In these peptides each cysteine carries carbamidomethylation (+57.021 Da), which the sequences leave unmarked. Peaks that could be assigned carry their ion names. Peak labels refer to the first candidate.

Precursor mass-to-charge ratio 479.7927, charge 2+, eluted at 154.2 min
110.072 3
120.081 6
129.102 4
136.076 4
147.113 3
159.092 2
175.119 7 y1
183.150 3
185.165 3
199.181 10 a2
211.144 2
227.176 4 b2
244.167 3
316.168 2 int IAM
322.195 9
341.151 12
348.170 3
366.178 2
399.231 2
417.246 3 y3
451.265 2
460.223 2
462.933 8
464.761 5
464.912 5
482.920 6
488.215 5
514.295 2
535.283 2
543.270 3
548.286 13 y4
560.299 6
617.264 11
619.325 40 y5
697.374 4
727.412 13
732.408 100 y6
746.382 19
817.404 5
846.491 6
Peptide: LIIAMLER
P(correct): 99%
PTMs: none
Monoisotopic mass: 957.5681 Da
Mass error: +2.8 ppm
Matched intensity: 52%
Cleavages seen: 5 of 7
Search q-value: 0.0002
Source protein: Dystonin (DST, Q03001)
Protein positions: 365-372
Protein's organism: Homo sapiens
Measured neutral mass: 957.571 Da

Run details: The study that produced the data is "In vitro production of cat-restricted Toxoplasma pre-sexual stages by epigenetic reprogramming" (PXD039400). Species in the dataset: Homo sapiens and Toxoplasma gondii RH. Experimental condition: strain: RH AP2XII-1 mAID / AP2XI-2 mAID; material: infected human foreskin fibroblast cells; genotype: AP2XII-1 and AP2XI-2 conditional double knockdown (auxin-inducible degron); treatment: indole-3-acetic acid (AP2 depletion); time: 48 h; medium: DMEM with 10% fetal bovine serum. For digestion, trypsin was used. The peptides were measured on Q Exactive HF.